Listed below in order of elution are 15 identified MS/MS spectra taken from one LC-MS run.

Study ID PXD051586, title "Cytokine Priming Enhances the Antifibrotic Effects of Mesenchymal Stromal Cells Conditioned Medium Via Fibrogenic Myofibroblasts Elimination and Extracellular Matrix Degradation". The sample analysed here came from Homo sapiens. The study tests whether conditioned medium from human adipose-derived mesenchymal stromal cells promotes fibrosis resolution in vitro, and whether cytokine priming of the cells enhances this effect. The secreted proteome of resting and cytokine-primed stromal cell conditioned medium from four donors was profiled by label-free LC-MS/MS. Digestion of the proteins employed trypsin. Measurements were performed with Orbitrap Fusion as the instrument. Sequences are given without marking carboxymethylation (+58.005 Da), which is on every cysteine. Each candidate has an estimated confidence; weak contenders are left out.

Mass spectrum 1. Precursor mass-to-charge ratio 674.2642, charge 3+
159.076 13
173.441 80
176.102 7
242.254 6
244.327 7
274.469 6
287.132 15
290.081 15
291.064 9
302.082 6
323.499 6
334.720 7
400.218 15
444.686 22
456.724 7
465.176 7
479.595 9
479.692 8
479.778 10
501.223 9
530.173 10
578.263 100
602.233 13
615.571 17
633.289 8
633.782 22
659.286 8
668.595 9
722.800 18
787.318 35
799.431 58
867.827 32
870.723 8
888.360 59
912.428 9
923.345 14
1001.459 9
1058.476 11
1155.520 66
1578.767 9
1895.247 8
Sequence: TGQCECQPGITGQHCER - near certain, 99%
Calculated mass: 2019.7721 Da
Share of listed intensity explained: 64%
Protein match: Laminin subunit gamma-1 (LAMC1, P11047)
Position in protein: 951-967
Peak assignments: 159.08: b2 | 287.13: b3 | 290.08: int(QC) | 291.06: int(CE) | 400.22: int(ITGQ) | 444.69: y7^2 | 465.18: y3 | 501.22: y8^2 | 578.26: y10^2 | 602.23: y4 | 633.29: y11-18^2 | 633.78: y11-17^2 | 668.60: parent-17^3 | 722.80: y12^2 | 787.32: y6 | 867.83: y14^2 | 888.36: y7 | 923.35: y15-17^2 | 1001.46: y8 | 1058.48: y9 | 1155.52: y10

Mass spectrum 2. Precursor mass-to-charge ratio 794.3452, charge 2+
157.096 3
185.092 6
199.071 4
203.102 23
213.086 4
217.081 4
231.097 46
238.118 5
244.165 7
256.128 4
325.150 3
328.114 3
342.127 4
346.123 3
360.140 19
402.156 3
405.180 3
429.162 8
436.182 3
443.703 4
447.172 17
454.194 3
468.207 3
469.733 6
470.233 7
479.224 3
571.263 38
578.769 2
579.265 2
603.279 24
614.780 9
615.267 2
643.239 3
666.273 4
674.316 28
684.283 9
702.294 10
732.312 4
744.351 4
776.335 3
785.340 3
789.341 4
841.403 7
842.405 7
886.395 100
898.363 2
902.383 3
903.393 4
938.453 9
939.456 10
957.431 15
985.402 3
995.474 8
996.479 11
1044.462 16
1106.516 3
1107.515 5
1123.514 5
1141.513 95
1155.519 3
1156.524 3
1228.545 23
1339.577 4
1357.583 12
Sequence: TEESPSAPDAPTCPK - near certain, 99%
Calculated mass: 1586.6770 Da
Share of listed intensity explained: 82%
Protein match: Procollagen C-endopeptidase enhancer 1 (PCOLCE, Q15113)
Position in protein: 306-320
Peak assignments: 157.10: int(SP-28) | 185.09: int(SP) | 199.07: int(ES-18) | 203.10: a2 | 213.09: b2-18 | 217.08: int(ES) | 231.10: b2 | 238.12: int(PSA-18) | 244.17: y2 | 256.13: int(PSA) | 328.11: int(EES-18) | 342.13: b3-18 | 346.12: int(EES) | 360.14: b3 | 405.18: y3 | 429.16: b4-18 | 443.70: y8^2 | 447.17: b4 | 468.21: int(PSAPD) | 479.22: y9^2 | 571.26: y11^2 | 603.28: y5 | 614.78: y12^2 | 643.24: int(PDAPTC) | 674.32: y6 | 684.28: b7-18 | 702.29: b7 | 785.34: parent-18^2 | 789.34: y7 | 886.40: y8 | 957.43: y9 | 985.40: b10 | 1044.46: y10 | 1123.51: y11-18 | 1141.51: y11 | 1228.55: y12 | 1339.58: y13-18 | 1357.58: y13

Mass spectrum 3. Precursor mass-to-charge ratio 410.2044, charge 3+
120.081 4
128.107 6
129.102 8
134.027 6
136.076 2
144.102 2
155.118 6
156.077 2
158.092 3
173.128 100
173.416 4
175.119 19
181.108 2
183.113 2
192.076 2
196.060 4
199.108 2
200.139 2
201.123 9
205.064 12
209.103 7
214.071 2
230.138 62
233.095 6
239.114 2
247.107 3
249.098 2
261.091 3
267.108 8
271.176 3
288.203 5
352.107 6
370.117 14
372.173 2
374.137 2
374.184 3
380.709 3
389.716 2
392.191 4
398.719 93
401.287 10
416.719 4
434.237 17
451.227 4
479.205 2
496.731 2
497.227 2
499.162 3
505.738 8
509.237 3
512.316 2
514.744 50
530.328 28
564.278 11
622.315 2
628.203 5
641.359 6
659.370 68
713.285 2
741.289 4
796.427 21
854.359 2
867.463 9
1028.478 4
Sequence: TVCAHEELLR - near certain, 99%
Calculated mass: 1227.5918 Da
Share of listed intensity explained: 75%
Protein match: Microfibrillar-associated protein 2 (MFAP2, P55001)
Position in protein: 140-149
Peak assignments: 158.09: y1-17 | 173.13: a2 | 175.12: y1 | 181.11: int(AH-28) | 183.11: b2-18 | 201.12: b2 | 209.10: int(AH) | 233.10: int(VC-28) | 239.11: int(HE-28) | 249.10: int(HE-18) | 261.09: int(VC) | 267.11: int(HE) | 271.18: y2-17 | 288.20: y2 | 370.12: int(CAH) | 372.17: int(EEL) | 389.72: y6-18^2 | 398.72: y6^2 | 401.29: y3 | 434.24: y7^2 | 499.16: int(CAHE) | 505.74: y8-18^2 | 509.24: int(HEEL) | 512.32: y4-18 | 514.74: y8^2 | 530.33: y4 | 564.28: y9^2 | 641.36: y5-18 | 659.37: y5 | 796.43: y6 | 867.46: y7 | 1028.48: y8

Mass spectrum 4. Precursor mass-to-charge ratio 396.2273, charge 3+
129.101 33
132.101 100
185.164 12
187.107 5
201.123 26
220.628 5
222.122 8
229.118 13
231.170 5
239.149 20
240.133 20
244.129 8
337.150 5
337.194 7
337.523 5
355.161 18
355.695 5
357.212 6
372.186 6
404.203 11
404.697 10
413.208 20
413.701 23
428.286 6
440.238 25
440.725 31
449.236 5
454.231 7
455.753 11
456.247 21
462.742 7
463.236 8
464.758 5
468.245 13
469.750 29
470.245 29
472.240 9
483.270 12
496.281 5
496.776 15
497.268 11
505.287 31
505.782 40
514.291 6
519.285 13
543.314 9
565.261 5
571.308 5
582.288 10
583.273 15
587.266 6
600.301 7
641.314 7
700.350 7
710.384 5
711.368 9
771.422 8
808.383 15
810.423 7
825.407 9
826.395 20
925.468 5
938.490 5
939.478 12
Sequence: QKDIDKDLVI - very likely, 90%
Calculated mass: 1185.6605 Da
Share of listed intensity explained: 52%
Protein match: SPARC (SPARC, P09486)
Position in protein: 294-303
Peak assignments: 132.10: y1 | 201.12: int(DI-28) | 229.12: int(DI) | 231.17: y2 | 239.15: b2-18 | 240.13: b2-17 | 244.13: int(KD) | 355.16: b3-17 | 355.70: b6-18^2 | 357.21: int(KDI) | 372.19: b3 | 413.21: b7-18^2 | 413.70: b7-17^2 | 468.25: b4-17 | 469.75: b8-18^2 | 470.25: b8-17^2 | 472.24: int(KDID) | 519.29: b9-18^2 | 582.29: b5-18 | 583.27: b5-17 | 600.30: b5 | 710.38: b6-18 | 711.37: b6-17 | 825.41: b7-18 | 826.40: b7-17 | 938.49: b8-18 | 939.48: b8-17

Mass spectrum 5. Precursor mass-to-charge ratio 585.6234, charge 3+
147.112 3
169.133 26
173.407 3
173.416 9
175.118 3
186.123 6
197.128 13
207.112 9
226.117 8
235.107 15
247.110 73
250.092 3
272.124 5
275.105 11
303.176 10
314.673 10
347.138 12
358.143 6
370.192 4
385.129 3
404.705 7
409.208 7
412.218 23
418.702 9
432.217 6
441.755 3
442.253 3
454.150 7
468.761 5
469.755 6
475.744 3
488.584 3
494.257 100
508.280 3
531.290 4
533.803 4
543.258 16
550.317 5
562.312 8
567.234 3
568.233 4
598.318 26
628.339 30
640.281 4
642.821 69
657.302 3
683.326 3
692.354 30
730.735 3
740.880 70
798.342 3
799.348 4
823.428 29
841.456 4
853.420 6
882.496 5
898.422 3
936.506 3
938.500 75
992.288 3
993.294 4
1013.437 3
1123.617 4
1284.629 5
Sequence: CLPVCGKPVNPVEQR - near certain, 99%
Calculated mass: 1753.8491 Da
Share of listed intensity explained: 71%
Protein match: Complement C1r subcomponent (C1R, P00736)
Position in protein: 447-461
Peak assignments: 169.13: int(PV-28) | 175.12: y1 | 186.12: int(GK) | 197.13: int(PV) | 247.11: a2 | 275.11: b2 | 303.18: y2 | 314.67: y5^2 | 347.14: int(CGK) | 358.14: int(PVC) | 432.22: y3 | 469.76: y8^2 | 494.26: y13^3 | 531.29: y4 | 533.80: y9^2 | 543.26: int(PVCGK) | 562.31: y10^2 | 628.34: y5 | 642.82: y11^2 | 692.35: y12^2 | 740.88: y13^2 | 799.35: b7-18 | 841.46: y7 | 938.50: y8 | 1123.62: y10 | 1284.63: y11

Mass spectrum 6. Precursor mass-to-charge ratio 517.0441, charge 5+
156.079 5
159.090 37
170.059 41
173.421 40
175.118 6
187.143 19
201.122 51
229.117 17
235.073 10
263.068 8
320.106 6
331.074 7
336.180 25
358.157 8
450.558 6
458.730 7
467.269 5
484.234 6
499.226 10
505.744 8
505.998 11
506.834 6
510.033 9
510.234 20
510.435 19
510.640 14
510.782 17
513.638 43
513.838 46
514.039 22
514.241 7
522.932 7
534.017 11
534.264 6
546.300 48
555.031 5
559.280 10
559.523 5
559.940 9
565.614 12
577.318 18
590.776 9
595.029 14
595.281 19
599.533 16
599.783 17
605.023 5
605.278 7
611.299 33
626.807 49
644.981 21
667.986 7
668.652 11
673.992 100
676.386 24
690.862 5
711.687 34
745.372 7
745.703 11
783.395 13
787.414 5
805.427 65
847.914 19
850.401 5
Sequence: WCTISTHEANKCASFRENVLR - near certain, 99%
Calculated mass: 2580.1849 Da
Share of listed intensity explained: 46%
Protein match: Serotransferrin (TF, Q29443)
Position in protein: 27-47
Peak assignments: 159.09: imm W | 175.12: y1 | 320.11: a2 | 467.27: y7^2 | 510.78: y8^2 | 513.64: parent-17^5 | 513.84: parent-17^5 13C | 514.04: parent-17^5 13C2 | 514.24: parent-17^5 13C3 | 546.30: y9^2 | 565.61: y14^3 | 611.30: y15^3 | 626.81: y10^2 | 644.98: y16^3 | 673.99: y17^3 | 711.69: y18^3 | 745.37: y19^3 | 745.70: y19^3 13C | 783.40: y13^2 | 847.91: y14^2

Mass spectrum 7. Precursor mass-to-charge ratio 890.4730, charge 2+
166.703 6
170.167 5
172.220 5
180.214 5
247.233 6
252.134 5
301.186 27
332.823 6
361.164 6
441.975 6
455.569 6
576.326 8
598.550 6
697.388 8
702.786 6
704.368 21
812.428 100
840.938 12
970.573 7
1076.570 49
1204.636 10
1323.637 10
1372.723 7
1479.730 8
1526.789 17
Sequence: VGPPGPAGAPGPAGPLGEPGK - very likely, 90%
Calculated mass: 1778.9315 Da
Share of listed intensity explained: 73%
Protein match: Collagen alpha-2(V) chain (COL5A2, P05997)
Position in protein: 917-937
Peak assignments: 252.13: int(GPP) | 301.19: y3 | 697.39: y7 | 704.37: b9 | 812.43: y19^2 | 840.94: y20^2 | 1076.57: y12 | 1204.64: y14 | 1372.72: y16 | 1526.79: y18

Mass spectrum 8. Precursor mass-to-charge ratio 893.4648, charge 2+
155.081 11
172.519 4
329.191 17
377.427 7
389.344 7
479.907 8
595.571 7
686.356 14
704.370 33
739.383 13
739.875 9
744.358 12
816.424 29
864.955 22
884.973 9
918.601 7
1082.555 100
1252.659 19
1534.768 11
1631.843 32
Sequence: GPPGPQGLPGLAGTAGEPGR - very likely, 90%
Calculated mass: 1784.9169 Da
Share of listed intensity explained: 81%
Protein match: Collagen alpha-1(III) chain (COL3A1, P02461)
Position in protein: 993-1012
Peak assignments: 155.08: b2 | 329.19: y3 | 686.36: b8-18 | 704.37: b8 | 739.38: y16^2 | 744.36: y8 | 816.42: y18^2 | 864.96: y19^2 | 1082.56: y12 | 1252.66: y14 | 1631.84: y18

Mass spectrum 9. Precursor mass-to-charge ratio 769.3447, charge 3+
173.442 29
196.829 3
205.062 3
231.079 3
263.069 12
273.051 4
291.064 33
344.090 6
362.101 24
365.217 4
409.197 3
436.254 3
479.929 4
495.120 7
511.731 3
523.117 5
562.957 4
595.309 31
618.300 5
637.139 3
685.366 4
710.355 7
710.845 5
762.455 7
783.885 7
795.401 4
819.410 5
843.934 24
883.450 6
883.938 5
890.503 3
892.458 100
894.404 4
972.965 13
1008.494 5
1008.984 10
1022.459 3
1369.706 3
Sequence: CEACPPGYSGPTHQGVGLAFAK - very likely, 90%
Calculated mass: 2305.0144 Da
Share of listed intensity explained: 68%
Protein match: Cartilage oligomeric matrix protein (COMP, P49747)
Position in protein: 151-172
Peak assignments: 263.07: a2 | 273.05: b2-18 | 291.06: b2 | 344.09: b3-18 | 362.10: b3 | 365.22: y3 | 436.25: y4 | 495.12: a4 | 523.12: b4 | 685.37: y14^2 | 762.46: y8 | 795.40: y16^2 | 843.93: y17^2 | 883.45: y18-18^2 | 883.94: y18-17^2 | 890.50: y9 | 892.46: y18^2 | 972.97: y19^2 | 1008.49: y20^2 | 1369.71: y14

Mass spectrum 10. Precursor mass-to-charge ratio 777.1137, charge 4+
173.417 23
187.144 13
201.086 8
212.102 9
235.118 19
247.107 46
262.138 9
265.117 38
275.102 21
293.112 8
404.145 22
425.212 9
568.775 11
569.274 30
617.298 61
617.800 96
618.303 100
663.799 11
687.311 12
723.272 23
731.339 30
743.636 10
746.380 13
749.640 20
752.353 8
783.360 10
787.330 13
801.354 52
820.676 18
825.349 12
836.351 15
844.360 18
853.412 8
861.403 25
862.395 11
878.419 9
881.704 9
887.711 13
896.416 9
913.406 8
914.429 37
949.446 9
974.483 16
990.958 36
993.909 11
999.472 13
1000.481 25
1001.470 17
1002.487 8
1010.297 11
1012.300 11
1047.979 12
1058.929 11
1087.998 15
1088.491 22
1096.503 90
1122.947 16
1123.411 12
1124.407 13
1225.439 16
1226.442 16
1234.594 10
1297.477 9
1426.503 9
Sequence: HSTVFDNLPNPEDRKNYELLCGDNTR - very likely, 90%
Calculated mass: 3104.4258 Da
Share of listed intensity explained: 28%
Protein match: Serotransferrin (TF, Q29443)
Position in protein: 230-255
Peak assignments: 425.21: b4 | 687.31: b6 | 723.27: y6 | 731.34: y18^3 | 801.35: b7 | 836.35: y7 | 896.42: b8-18 | 914.43: b8 | 949.45: y8 | 990.96: y16^2 | 1047.98: y17^2 | 1088.00: y18-17^2 | 1088.49: y18-17^2 13C | 1096.50: y18^2

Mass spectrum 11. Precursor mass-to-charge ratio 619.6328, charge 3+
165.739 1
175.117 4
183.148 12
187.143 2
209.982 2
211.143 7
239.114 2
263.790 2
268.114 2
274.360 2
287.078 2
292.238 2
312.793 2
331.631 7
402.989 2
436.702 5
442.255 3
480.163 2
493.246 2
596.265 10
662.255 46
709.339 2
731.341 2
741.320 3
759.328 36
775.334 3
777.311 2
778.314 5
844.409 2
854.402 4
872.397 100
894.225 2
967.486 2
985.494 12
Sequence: THEDLYIIPIPNCDR - near certain, 99%
Calculated mass: 1855.8774 Da
Share of listed intensity explained: 87%
Protein match: Insulin-like growth factor-binding protein 4 (IGFBP4, P22692)
Position in protein: 192-206
Peak assignments: 175.12: y1 | 183.15: int(IP-28) | 211.14: int(IP) | 239.11: b2 | 331.63: y5^2 | 436.70: y7^2 | 493.25: b8^2 | 596.27: b5 | 662.26: y5 | 741.32: b6-18 | 759.33: b6 | 775.33: y6 | 854.40: b7-18 | 872.40: y7 | 967.49: b8-18 | 985.49: b8

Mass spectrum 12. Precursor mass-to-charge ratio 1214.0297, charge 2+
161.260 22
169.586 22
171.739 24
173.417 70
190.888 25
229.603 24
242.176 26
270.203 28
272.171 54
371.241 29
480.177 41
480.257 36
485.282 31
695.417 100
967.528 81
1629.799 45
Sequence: VFCNM[Oxidation]ETGETCISANPLNVPR - very likely, 90%
Calculated mass: 2426.0552 Da
Share of listed intensity explained: 52%
Protein match: Collagen alpha-1(III) chain (COL3A1, P02461)
Position in protein: 1292-1312
Peak assignments: 272.17: y2 | 371.24: y3 | 485.28: y4 | 695.42: y6 | 967.53: y9 | 1629.80: y15

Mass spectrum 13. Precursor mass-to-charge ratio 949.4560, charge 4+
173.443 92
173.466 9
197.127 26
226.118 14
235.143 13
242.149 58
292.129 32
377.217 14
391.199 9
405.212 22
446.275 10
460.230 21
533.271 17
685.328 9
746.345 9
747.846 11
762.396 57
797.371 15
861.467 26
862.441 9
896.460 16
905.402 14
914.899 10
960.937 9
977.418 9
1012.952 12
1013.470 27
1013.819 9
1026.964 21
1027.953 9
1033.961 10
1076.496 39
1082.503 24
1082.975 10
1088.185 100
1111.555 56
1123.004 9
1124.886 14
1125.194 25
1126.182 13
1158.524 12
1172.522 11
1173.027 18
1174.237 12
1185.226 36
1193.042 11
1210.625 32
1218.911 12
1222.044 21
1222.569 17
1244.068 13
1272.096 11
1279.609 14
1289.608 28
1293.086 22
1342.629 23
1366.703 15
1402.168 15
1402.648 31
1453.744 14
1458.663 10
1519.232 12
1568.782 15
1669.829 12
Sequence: AAVYQPQPHPQPPPYGHCVTDSGVVYSVGMQWLK - very likely, 90%
Calculated mass: 3793.8021 Da
Share of listed intensity explained: 50%
Protein match: Fibronectin (FN1, P02751)
Position in protein: 291-324
Peak assignments: 226.12: int(QP) | 242.15: b3 | 292.13: int(YQ) | 377.22: a4 | 391.20: int(VYQ) | 405.21: b4 | 446.28: y3 | 460.23: int(PQPH) | 533.27: b5 | 762.40: y6 | 861.47: y7 | 1088.19: y29^3 | 1111.56: y9 | 1185.23: y31^3 | 1210.63: y10 | 1289.61: y23^2 | 1293.09: b24^2 | 1342.63: b25^2 | 1366.70: y12 | 1402.17: y25^2 | 1453.74: y13 | 1458.66: b27-18^2 | 1519.23: y27^2 | 1568.78: y14 | 1669.83: y15

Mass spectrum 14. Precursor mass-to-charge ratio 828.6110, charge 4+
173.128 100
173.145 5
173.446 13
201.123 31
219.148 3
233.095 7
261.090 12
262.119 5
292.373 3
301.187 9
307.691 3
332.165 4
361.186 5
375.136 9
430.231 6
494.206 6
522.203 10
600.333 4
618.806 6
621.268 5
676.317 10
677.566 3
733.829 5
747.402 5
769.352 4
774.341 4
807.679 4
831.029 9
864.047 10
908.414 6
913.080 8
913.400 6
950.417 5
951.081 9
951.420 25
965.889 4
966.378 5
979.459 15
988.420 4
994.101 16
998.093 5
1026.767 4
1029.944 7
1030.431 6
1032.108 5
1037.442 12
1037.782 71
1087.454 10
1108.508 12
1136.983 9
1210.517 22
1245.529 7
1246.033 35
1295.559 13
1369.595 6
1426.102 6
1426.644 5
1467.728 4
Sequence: TVMENFVAFVDKCCAADDKEACFAVEGPK - near certain, 99%
Calculated mass: 3310.4178 Da
Share of listed intensity explained: 81%
Protein match: Albumin (ALB, P02769)
Position in protein: 569-597
Peak assignments: 173.13: a2 | 201.12: b2 | 233.10: int(ME-28) | 261.09: int(ME) | 262.12: int(NF) | 301.19: y3 | 332.17: b3 | 361.19: int(NFV) | 375.14: int(MEN) | 430.23: y4 | 522.20: int(MENF) | 600.33: y6 | 618.81: y11^2 | 676.32: y12^2 | 733.83: y13^2 | 747.40: y7 | 769.35: y14^2 | 831.03: y22^3 | 864.05: y23^3 | 908.41: y8 | 913.08: y24^3 | 951.08: y25^3 | 951.42: y25^3 13C | 965.89: y17^2 | 979.46: y9 | 994.10: y26^3 | 1029.94: y18^2 | 1037.78: y27^3 | 1087.45: y19^2 | 1108.51: y10 | 1136.98: y20^2 | 1210.52: y21^2 | 1246.03: y22^2 | 1295.56: y23^2 | 1426.10: y25^2

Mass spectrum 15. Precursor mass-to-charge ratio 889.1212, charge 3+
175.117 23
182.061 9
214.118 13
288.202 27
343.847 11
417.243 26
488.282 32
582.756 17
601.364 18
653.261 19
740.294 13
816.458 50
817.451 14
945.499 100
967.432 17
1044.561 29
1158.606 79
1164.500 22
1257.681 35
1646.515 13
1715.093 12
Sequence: YSCQLNQVQSLIVSVESQLAEIR - very likely, 90%
Calculated mass: 2664.3429 Da
Share of listed intensity explained: 56%
Peak assignments: 175.12: y1 | 288.20: y2 | 417.24: y3 | 488.28: y4 | 601.36: y5 | 653.26: b5 | 816.46: y7 | 945.50: y8 | 1044.56: y9